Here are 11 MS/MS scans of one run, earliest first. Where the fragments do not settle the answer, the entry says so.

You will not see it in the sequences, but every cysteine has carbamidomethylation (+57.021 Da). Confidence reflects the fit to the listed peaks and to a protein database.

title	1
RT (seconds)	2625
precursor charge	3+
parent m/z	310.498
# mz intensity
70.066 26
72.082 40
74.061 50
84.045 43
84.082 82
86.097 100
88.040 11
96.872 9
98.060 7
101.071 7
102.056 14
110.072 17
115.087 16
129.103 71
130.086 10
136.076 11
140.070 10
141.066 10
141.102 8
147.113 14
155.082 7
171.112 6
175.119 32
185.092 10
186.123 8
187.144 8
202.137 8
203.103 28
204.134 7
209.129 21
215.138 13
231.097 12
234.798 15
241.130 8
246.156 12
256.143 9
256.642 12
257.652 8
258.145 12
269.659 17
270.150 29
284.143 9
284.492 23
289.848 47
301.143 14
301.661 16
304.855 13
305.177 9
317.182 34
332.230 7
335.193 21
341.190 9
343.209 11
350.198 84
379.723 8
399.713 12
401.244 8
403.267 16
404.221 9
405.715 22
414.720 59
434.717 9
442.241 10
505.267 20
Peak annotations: 72.082 -> immonium V | 74.061 -> y1^2 | 84.045 -> immonium E-18 | 84.082 -> immonium K-17 | 101.071 -> immonium Q | 102.056 -> immonium E | 110.072 -> immonium H | 129.103 -> y1-18 | 130.086 -> y1-17 | 147.113 -> y1 | 185.092 -> b2-18 | 203.103 -> b2 | 256.642 -> y4^2 | 405.715 -> y7-18^2 | 414.720 -> y7^2
First choice: TTQSVEHK, 0.35

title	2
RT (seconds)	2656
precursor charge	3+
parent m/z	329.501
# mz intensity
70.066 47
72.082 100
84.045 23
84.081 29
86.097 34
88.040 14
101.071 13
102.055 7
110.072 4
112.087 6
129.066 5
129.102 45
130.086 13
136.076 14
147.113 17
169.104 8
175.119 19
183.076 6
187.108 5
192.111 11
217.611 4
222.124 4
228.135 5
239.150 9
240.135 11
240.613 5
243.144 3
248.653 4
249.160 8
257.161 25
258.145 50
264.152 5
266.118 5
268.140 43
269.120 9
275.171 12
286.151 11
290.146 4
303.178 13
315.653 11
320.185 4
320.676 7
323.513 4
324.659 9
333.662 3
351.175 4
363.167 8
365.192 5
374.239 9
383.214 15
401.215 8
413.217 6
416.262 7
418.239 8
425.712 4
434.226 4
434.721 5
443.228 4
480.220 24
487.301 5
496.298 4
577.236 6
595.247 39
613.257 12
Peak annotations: 70.066 -> immonium P | 72.082 -> immonium V | 84.045 -> immonium E-18 | 84.081 -> immonium K-17 | 88.040 -> immonium D | 101.071 -> immonium Q | 102.055 -> a1 | 112.087 -> immonium R-17 | 129.102 -> y1-18 | 130.086 -> y1-17 | 147.113 -> y1 | 228.135 -> internal VQ | 240.613 -> b4-18^2 | 257.161 -> y2-18 | 258.145 -> y2-17 | 268.140 -> b2-18 | 275.171 -> y2 | 286.151 -> b2 | 351.175 -> y6^2 | 365.192 -> b3-18 | 374.239 -> y3 | 480.220 -> b4-18 | 595.247 -> b5-18 | 613.257 -> b5
First choice: ERPDDVQK, 0.99
Modifications: none
Formula: C40H67N13O16
Backbone bonds with an ion: 4 of 7
Residues whose order the peaks leave open: E1-R2, P3-D5

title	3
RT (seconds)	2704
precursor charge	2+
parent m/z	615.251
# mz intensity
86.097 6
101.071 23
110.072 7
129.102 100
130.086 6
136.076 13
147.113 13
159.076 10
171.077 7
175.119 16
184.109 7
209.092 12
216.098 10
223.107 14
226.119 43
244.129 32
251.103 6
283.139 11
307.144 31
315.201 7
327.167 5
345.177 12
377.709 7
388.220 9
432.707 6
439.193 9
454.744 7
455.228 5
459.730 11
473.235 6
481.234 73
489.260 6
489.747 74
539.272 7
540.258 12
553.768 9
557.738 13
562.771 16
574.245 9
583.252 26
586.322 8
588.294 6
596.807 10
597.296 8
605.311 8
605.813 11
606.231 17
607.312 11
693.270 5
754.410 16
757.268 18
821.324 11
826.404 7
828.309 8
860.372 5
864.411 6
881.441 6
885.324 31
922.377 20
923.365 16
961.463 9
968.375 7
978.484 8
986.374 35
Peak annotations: 129.102 -> y1-18 | 130.086 -> y1-17 | 147.113 -> y1 | 226.119 -> b2-18 | 244.129 -> b2 | 307.144 -> y2 | 327.167 -> b3-18 | 345.177 -> b3 | 455.228 -> b5-18 | 473.235 -> b5 | 557.738 -> y10^2 | 583.252 -> p-64^2 | 693.270 -> y6-64 | 757.268 -> y6 | 821.324 -> y8-64 | 828.309 -> y7 | 885.324 -> y8 | 922.377 -> y9-64 | 923.365 -> b9 | 986.374 -> y9
First choice: DKTGAGMM[+15.9949]DCK, 0.60; alternatively DKTGAGM[+15.9949]MDCK, 0.40
The doubt is over which residue is modified.

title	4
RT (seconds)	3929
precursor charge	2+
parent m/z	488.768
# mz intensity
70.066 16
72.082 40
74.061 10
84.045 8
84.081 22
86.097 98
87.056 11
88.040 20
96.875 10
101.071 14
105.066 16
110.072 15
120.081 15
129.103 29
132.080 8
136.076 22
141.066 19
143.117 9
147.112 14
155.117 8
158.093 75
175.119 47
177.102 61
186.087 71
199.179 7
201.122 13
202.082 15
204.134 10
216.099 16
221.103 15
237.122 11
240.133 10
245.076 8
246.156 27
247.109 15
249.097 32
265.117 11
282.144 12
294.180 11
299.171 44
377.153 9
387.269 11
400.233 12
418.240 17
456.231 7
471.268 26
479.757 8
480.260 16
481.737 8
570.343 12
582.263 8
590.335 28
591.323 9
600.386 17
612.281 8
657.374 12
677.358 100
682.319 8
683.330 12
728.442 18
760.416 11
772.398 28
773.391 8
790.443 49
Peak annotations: 74.061 -> immonium T | 86.097 -> immonium L/I | 87.056 -> a1 | 158.093 -> a2 | 175.119 -> y1 | 186.087 -> b2 | 201.122 -> internal LS | 246.156 -> y2 | 282.144 -> b3-17 | 299.171 -> b3 | 400.233 -> y4-18 | 418.240 -> y4 | 471.268 -> y5-18 | 479.757 -> p-17^2 | 480.260 -> p-17^2 M+1 | 677.358 -> y7 | 790.443 -> y8
First choice: NALSTAATAR selected as M+1, 0.80; alternatively [-17.0265]-QHQNVVIR, 0.15
More than one peptide fits the precursor and some of the fragments.

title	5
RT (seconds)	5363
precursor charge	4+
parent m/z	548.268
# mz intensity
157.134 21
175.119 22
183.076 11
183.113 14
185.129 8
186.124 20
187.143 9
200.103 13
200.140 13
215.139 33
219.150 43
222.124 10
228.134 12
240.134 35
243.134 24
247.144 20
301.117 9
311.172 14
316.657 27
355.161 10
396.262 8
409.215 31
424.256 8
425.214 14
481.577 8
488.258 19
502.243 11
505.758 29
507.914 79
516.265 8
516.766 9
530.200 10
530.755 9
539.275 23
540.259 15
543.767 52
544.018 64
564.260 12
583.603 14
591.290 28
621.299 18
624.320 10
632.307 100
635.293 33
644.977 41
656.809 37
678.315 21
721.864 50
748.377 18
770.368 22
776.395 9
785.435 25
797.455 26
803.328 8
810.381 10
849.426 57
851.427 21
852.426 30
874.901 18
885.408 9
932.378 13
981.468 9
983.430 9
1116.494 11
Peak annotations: 240.134 -> b2-18 | 311.172 -> b3-18 | 316.657 -> y5^2 | 355.161 -> internal PEQ | 409.215 -> y7^2 | 424.256 -> b4-18 | 543.767 -> p-18^4 | 544.018 -> p-17^4 | 564.260 -> b10-18^2 | 583.603 -> y15^3 | 621.299 -> y16^3 | 632.307 -> y5 | 644.977 -> y17^3 | 678.315 -> b12-18^2 | 810.381 -> y14^2 | 874.901 -> y15^2
First choice: EKAIEMGRDDLDGKPEQMK, 0.90
Modifications: none
Formula: C90H152N26O33S2
Backbone bonds with an ion: 6 of 18
Residues whose order the peaks leave open: E1-K2, M6-D12, G13-K14, P15-K19

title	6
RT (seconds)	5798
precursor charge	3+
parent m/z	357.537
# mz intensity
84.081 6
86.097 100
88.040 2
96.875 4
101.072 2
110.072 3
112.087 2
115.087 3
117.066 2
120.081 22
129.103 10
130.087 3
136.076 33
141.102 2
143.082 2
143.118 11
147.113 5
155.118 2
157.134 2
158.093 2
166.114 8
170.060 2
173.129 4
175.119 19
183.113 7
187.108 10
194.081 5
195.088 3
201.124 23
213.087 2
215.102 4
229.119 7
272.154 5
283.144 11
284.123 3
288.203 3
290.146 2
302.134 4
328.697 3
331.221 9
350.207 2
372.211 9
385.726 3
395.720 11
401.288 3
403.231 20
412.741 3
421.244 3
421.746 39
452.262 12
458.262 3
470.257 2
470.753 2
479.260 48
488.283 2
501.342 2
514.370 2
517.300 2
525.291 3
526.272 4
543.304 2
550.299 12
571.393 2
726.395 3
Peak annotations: 86.097 -> immonium L/I | 88.040 -> immonium D | 112.087 -> immonium R-17 | 158.093 -> y1-17 | 166.114 -> y2^2 | 175.119 -> y1 | 187.108 -> internal VS | 201.124 -> a2 | 213.087 -> internal PD | 215.102 -> internal DV | 229.119 -> b2 | 272.154 -> y4^2 | 284.123 -> internal DVS-18 | 302.134 -> internal DVS | 328.697 -> y5^2 | 331.221 -> y2 | 372.211 -> y6^2 | 412.741 -> y7-18^2 | 421.746 -> y7^2 | 470.257 -> y8-18^2 | 479.260 -> y8^2 | 525.291 -> y4-18 | 526.272 -> y4-17 | 543.304 -> y4 | 726.395 -> y6-17
First choice: IDVSLPDRR, 0.99
Modifications: none
Formula: C45H79N15O15
Backbone bonds with an ion: 7 of 8
Residues whose order the peaks leave open: P6-D7

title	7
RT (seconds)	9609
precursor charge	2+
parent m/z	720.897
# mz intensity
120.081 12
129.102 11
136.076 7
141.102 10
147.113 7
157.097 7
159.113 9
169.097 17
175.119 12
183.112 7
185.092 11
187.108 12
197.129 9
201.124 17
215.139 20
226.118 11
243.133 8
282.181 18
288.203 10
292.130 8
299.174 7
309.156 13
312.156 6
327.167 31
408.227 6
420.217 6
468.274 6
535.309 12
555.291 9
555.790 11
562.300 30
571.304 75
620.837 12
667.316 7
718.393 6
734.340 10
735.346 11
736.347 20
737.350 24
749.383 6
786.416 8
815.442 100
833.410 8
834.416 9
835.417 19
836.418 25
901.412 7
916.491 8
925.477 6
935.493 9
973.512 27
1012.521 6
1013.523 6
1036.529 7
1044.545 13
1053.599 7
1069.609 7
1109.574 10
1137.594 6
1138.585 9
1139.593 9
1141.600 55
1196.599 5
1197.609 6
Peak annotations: 120.081 -> immonium F | 141.102 -> internal PA-28 | 159.113 -> internal SV-28 | 169.097 -> internal PA | 175.119 -> y1 | 183.112 -> b2-18 | 187.108 -> internal SV | 197.129 -> internal VP | 201.124 -> b2 | 215.139 -> internal EI-28 | 226.118 -> internal PAG | 243.133 -> internal EI | 282.181 -> b3-18 | 288.203 -> y2 | 327.167 -> internal PAGT | 408.227 -> y7^2 | 562.300 -> y11-18^2 | 571.304 -> y11^2 | 620.837 -> y12^2 | 718.393 -> y6 | 815.442 -> y7 | 916.491 -> y8 | 973.512 -> y9 | 1044.545 -> y10 | 1141.600 -> y11
First choice: LSVPAGTPGPFEIR, 0.99
Modifications: none
Formula: C66H105N17O19
Backbone bonds with an ion: 9 of 13
Residues whose order the peaks leave open: L1-S2, G9-E12

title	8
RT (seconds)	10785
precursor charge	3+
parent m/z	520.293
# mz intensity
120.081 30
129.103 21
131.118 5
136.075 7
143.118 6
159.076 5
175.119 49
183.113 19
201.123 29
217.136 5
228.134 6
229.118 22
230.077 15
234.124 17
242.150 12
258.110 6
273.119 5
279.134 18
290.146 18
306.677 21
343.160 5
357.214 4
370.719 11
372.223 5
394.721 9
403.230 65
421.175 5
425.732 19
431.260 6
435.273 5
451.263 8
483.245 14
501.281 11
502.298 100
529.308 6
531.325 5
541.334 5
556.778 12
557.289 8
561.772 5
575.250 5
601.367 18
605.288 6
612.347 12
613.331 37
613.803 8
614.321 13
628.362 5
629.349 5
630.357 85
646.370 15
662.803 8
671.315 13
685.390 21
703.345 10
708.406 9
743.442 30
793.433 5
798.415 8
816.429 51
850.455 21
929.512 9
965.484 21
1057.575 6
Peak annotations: 159.076 -> internal AS | 175.119 -> y1 | 201.123 -> internal DI-28 | 228.134 -> internal QV | 229.118 -> internal DI | 242.150 -> internal LQ | 273.119 -> y2-17 | 290.146 -> y2 | 306.677 -> y5-18^2 | 357.214 -> b3 | 372.223 -> y6^2 | 403.230 -> y3 | 502.298 -> y4 | 541.334 -> b5 | 612.347 -> y5-18 | 613.331 -> y5-17 | 628.362 -> b6 | 630.357 -> y5 | 685.390 -> b7 | 743.442 -> y6 | 798.415 -> b8-18 | 816.429 -> b8 | 929.512 -> b9 | 1057.575 -> b10
First choice: LKDIASGMLQVLDR, 0.98
Modifications: none
Formula: C67H119N19O21S
Backbone bonds with an ion: 10 of 13
Residues whose order the peaks leave open: L1-D3, I4-A5

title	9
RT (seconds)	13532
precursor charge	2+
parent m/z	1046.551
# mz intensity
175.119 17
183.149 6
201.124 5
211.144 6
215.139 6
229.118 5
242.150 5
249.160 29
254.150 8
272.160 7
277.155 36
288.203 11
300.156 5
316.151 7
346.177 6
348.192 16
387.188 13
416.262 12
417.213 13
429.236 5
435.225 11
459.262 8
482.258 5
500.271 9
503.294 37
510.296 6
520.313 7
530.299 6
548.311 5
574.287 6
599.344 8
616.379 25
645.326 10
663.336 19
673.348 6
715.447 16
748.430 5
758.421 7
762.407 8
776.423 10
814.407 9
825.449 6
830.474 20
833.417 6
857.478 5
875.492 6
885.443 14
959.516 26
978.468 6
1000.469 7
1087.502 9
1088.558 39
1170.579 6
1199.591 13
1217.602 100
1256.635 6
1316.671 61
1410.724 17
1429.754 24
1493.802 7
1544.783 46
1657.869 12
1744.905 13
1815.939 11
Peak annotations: 175.119 -> y1 | 201.124 -> internal SL | 229.118 -> internal LD | 242.150 -> internal QL | 249.160 -> a2 | 254.150 -> internal LAS-18 | 272.160 -> internal LAS | 277.155 -> b2 | 288.203 -> y2 | 316.151 -> internal SLD | 348.192 -> b3 | 387.188 -> internal ASLD | 416.262 -> y3 | 417.213 -> b4-18 | 429.236 -> internal SLDL | 435.225 -> b4 | 503.294 -> y4 | 520.313 -> a5 | 530.299 -> b5-18 | 548.311 -> b5 | 616.379 -> y5 | 645.326 -> b6-18 | 663.336 -> b6 | 715.447 -> y6 | 748.430 -> a7 | 776.423 -> b7 | 830.474 -> y7 | 857.478 -> b8-18 | 875.492 -> b8 | 959.516 -> y8 | 1088.558 -> y9 | 1199.591 -> y10-18 | 1217.602 -> y10 | 1316.671 -> y11 | 1429.754 -> y12 | 1544.783 -> y13 | 1657.869 -> y14 | 1744.905 -> y15 | 1815.939 -> y16
First choice: YLASLDLVEEEDVLSQLR, 0.99
Modifications: none
Formula: C92H150N22O33
Backbone bonds with an ion: 16 of 17
Residues whose order the peaks leave open: Y1-L2

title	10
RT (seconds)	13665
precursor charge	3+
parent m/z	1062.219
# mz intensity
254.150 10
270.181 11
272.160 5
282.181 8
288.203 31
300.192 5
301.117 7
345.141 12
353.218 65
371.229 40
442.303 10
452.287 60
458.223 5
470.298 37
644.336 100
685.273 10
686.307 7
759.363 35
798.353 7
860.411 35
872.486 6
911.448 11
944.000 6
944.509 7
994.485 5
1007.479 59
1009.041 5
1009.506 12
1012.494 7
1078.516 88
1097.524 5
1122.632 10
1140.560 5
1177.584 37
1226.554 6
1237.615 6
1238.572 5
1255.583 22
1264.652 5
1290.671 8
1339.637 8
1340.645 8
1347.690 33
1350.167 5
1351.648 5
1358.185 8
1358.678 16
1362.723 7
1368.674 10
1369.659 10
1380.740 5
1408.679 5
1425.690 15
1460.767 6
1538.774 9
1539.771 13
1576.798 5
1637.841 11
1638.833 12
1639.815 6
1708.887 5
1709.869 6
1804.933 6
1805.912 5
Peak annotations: 254.150 -> internal VPG | 270.181 -> b3 | 272.160 -> internal AVT | 282.181 -> internal VTV-18 | 288.203 -> y2 | 300.192 -> internal VTV | 345.141 -> internal TQD | 353.218 -> b4-18 | 371.229 -> b4 | 442.303 -> a5 | 452.287 -> b5-18 | 458.223 -> internal LTQD | 470.298 -> b5 | 644.336 -> y6 | 759.363 -> y7 | 860.411 -> y8 | 1007.479 -> y9 | 1078.516 -> y10 | 1177.584 -> y11 | 1290.671 -> y12 | 1347.690 -> y13 | 1358.185 -> y26^2 | 1358.678 -> y26^2 M+1 | 1362.723 -> b14-18 | 1380.740 -> b14 | 1460.767 -> y14
First choice: VAVTVPGDNSVDLLTQDIGLVAFTDPSGDLR, 0.90
Modifications: none
Formula: C139H226N36O49
Backbone bonds with an ion: 14 of 30
Residues whose order the peaks leave open: V1-V3, P6-L14, T15-D17, P26-D29, L30-R31

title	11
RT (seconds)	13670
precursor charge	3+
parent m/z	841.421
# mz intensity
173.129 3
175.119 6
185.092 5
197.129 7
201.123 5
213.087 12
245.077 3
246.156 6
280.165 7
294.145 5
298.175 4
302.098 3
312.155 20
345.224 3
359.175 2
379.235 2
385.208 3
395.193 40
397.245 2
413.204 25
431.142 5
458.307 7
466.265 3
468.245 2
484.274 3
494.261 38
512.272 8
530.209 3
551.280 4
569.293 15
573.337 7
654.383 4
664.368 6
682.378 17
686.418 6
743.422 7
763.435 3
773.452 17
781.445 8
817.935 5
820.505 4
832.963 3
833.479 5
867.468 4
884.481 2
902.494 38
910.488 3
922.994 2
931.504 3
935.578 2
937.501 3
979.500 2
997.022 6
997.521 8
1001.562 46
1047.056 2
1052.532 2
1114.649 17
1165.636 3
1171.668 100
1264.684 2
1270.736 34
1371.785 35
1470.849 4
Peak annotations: 175.119 -> y1 | 302.098 -> b3 | 431.142 -> b4 | 530.209 -> b5 | 743.422 -> y6 | 817.935 -> y14^2 | 867.468 -> y15^2 | 922.994 -> y16-17^2 | 931.504 -> y16^2 | 937.501 -> y8 | 997.022 -> y17^2 | 1052.532 -> y9 | 1264.684 -> y11
First choice: ADDEVMQVLQEVIDGHPIMLNR, 0.90
Modifications: none
Formula: C107H176N30O36S2
Backbone bonds with an ion: 11 of 21
Residues whose order the peaks leave open: A1-D3, L9-E11, V12-I13, G15-H16, P17-N21
Another precursor seems to contribute: DPVTVGLVESLDLVAR (2+, m/z 841.97): 213.087 -> b2 | 246.156 -> y2 | 312.155 -> b3 | 345.224 -> y3 | 413.204 -> b4 | 458.307 -> y4 | 512.272 -> b5 | 569.293 -> b6 | 573.337 -> y5 | 682.378 -> b7 | 686.418 -> y6 | 773.452 -> y7 | 781.445 -> b8 | 902.494 -> y8 | 910.488 -> b9 | 997.521 -> b10 | 1001.562 -> y9 | 1114.649 -> y10 | 1171.668 -> y11 | 1270.736 -> y12 | 1371.785 -> y13 | 1470.849 -> y14

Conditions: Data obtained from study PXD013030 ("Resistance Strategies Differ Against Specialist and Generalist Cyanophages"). Sample conditions: organism: Synechococcus; treatment: cyanophage infection. Digestion was done with trypsin. MS instrument: Q Exactive | fragmentation: HCD.